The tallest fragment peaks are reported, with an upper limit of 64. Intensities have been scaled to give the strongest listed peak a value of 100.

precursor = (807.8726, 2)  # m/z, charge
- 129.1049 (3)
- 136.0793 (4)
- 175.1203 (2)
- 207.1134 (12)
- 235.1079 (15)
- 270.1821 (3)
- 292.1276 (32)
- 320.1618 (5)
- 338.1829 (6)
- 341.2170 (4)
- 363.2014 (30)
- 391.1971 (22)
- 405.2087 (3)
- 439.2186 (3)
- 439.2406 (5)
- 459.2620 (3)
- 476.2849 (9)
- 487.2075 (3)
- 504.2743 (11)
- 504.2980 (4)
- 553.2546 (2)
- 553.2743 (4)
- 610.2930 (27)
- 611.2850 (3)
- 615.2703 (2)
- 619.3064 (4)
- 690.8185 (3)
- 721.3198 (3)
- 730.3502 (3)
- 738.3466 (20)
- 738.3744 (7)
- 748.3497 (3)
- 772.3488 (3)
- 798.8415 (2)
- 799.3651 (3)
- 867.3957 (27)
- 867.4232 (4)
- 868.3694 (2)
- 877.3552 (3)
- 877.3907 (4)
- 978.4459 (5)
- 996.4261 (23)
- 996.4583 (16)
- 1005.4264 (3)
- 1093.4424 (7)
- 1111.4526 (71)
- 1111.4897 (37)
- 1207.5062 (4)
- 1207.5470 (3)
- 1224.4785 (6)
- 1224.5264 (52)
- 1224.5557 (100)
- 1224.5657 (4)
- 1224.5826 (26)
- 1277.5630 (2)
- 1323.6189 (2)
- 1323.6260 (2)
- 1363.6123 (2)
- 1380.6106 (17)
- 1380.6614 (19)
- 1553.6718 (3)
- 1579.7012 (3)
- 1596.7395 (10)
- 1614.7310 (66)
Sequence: AYGVLDEEQGNTYR, 0.99
Modifications: none
Chemical formula: C69H103N19O26
Monoisotopic mass: 1613.7322 Da
Share of listed intensity explained: 70%
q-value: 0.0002
Neutral mass: 1613.731 Da
Order not fixed by the main ion series: N11-T12
Matched peaks:
- 129.1049 (3) [unknown]
- 136.0793 (4) [unknown]
- 175.1203 (2) [y1]
- 207.1134 (12) [a2]
- 235.1079 (15) [b2]
- 270.1821 (3) [GVL internal]
- 292.1276 (32) [b3]
- 320.1618 (5) [YGV internal]
- 338.1829 (6) [y2]
- 341.2170 (4) [unknown]
- 363.2014 (30) [a4]
- 391.1971 (22) [b4]
- 405.2087 (3) [unknown]
- 439.2186 (3) [unknown]
- 439.2406 (5) [unknown]
- 459.2620 (3) [unknown]
- 476.2849 (9) [a5]
- 487.2075 (3) [unknown]
- 504.2743 (11) [b5]
- 504.2980 (4) [unknown]
- 553.2546 (2) [unknown]
- 553.2743 (4) [y4]
- 610.2930 (27) [y5]
- 611.2850 (3) [unknown]
- 615.2703 (2) [unknown]
- 619.3064 (4) [b6]
- 690.8185 (3) [y12 2+]
- 721.3198 (3) [y6-NH3]
- 730.3502 (3) [b7-H2O]
- 738.3466 (20) [y6]
- 738.3744 (7) [unknown]
- 748.3497 (3) [b7]
- 772.3488 (3) [y13 2+]
- 798.8415 (2) [unknown]
- 799.3651 (3) [precursor-NH3 2+]
- 867.3957 (27) [y7]
- 867.4232 (4) [unknown]
- 868.3694 (2) [unknown]
- 877.3552 (3) [unknown]
- 877.3907 (4) [b8]
- 978.4459 (5) [y8-H2O]
- 996.4261 (23) [y8]
- 996.4583 (16) [unknown]
- 1005.4264 (3) [unknown]
- 1093.4424 (7) [y9-H2O]
- 1111.4526 (71) [y9]
- 1111.4897 (37) [unknown]
- 1207.5062 (4) [y10-NH3]
- 1207.5470 (3) [unknown]
- 1224.4785 (6) [unknown]
- 1224.5264 (52) [unknown]
- 1224.5557 (100) [y10]
- 1224.5657 (4) [unknown]
- 1224.5826 (26) [unknown]
- 1277.5630 (2) [b12]
- 1323.6189 (2) [y11]
- 1323.6260 (2) [unknown]
- 1363.6123 (2) [y12-NH3]
- 1380.6106 (17) [unknown]
- 1380.6614 (19) [y12]
- 1553.6718 (3) [unknown]
- 1579.7012 (3) [unknown]
- 1596.7395 (10) [unknown]
- 1614.7310 (66) [precursor]

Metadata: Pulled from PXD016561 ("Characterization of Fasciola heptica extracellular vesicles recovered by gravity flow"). Sample from Fasciola hepatica. The protease used was trypsin.